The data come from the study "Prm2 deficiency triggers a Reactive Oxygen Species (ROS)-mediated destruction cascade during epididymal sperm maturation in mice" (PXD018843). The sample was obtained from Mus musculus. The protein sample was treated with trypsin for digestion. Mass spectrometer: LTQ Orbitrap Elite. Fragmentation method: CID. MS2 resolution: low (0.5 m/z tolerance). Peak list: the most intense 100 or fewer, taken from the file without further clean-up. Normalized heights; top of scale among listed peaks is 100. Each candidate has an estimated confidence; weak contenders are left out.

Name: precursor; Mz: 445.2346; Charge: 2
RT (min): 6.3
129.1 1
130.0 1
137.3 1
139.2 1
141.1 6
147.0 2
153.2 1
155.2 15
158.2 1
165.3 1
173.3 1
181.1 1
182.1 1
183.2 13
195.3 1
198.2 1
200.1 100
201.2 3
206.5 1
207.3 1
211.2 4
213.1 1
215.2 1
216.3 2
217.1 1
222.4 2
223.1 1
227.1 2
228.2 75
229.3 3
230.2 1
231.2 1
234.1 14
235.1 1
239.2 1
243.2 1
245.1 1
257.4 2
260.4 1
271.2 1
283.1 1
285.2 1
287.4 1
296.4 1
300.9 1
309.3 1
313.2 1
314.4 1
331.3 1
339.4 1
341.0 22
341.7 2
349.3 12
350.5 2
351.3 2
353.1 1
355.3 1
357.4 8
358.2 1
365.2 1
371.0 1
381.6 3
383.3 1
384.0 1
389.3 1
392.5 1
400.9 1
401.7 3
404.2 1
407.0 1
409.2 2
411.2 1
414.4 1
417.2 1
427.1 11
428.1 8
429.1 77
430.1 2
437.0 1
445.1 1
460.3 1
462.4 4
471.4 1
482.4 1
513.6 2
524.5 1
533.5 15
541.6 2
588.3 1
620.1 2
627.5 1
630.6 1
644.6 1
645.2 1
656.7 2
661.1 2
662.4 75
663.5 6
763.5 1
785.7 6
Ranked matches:
1) NIEAIDSK	99%
Molecular formula: C37H64N10O15
Matched intensity: 56%
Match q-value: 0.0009
Protein: Citrate synthase (Csl, Q80X68)
Residues: 226-233
Taxon: Mus musculus
Fragment assignments: 147.0 y1, 200.1 a2, 211.2 b2-NH3, 228.2 b2, 234.1 y2, 349.3 y3, 350.5 y3 M+1, 357.4 b3, 358.2 b3 M+1, 462.4 y4, 533.5 y5, 662.4 y6, 663.5 y6 M+1